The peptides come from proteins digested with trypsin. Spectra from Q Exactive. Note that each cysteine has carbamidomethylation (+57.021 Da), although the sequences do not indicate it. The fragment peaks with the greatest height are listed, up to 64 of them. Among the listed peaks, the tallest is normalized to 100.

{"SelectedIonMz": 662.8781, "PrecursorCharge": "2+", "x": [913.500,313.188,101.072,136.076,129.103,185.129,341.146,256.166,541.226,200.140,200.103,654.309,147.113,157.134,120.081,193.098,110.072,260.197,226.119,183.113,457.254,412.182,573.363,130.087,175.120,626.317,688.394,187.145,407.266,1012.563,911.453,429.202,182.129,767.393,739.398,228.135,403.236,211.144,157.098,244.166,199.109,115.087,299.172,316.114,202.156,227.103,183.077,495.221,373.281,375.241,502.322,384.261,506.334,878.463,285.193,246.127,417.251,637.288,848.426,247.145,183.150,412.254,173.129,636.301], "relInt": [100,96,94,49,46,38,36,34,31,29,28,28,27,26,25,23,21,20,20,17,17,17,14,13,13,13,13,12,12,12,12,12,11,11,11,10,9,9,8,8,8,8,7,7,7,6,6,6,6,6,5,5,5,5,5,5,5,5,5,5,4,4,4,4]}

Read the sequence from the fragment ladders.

With a charge of 2+, the precursor at m/z 662.8781 amounts to 1323.742 Da as a neutral molecule.

y-ion ladder, read starting at the C-terminus, from H2O plus a proton (19.018):
y1 147.113: +128.095 = K
y2 260.197: +113.084 = L/I
y3 373.281: +113.084 = L/I
y4 502.322: +129.041 = E
y5 573.363: +71.041 = A
y6 688.394: +115.031 = D
y8 913.500: +225.106 = a gap that may be P + Q (this step gives no order)
y9 1012.563: +99.063 = V
MH+ minus the last y ion: 312.19 = maybe R + R

b-ion series, N-terminus onward, starting at 1.007 (a proton):
b2 185.129: +184.122 = a gap that may be A + L/I (this step gives no order)
b3 313.188: +128.059 = Q
b4 412.254: +99.066 = V

Together the steps give {184.122}QV{225.106}DAELLK, with each open stretch written as its mass. Read L as L or I.

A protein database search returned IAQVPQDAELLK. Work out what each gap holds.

184.122: IA, 184.121 by calculation
225.106: PQ, 225.111 by calculation
Whole peptide: calculated 1323.740 Da, measured 1323.742.

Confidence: 99%
Peaks accounted for: 101.072: Q immonium, 129.103: y_1-H2O+, 130.087: y_1-NH3+, 147.113: y_1+, 157.134: a_2+, 185.129: b_2+, 260.197: y_2+, 285.193: a_3+, 299.172: internal-AQV, 313.188: b_3+, 316.114: internal-DAE, 341.146: internal-PQD, 373.281: y_3+, 384.261: a_4+, 412.182: internal-PQDA, 412.254: b_4+, 429.202: internal-DAEL, 457.254: y_8++, 502.322: y_4+, 541.226: internal-PQDAE, 573.363: y_5+, 654.309: internal-PQDAEL, 688.394: y_6+, 913.500: y_8+, 1012.563: y_9+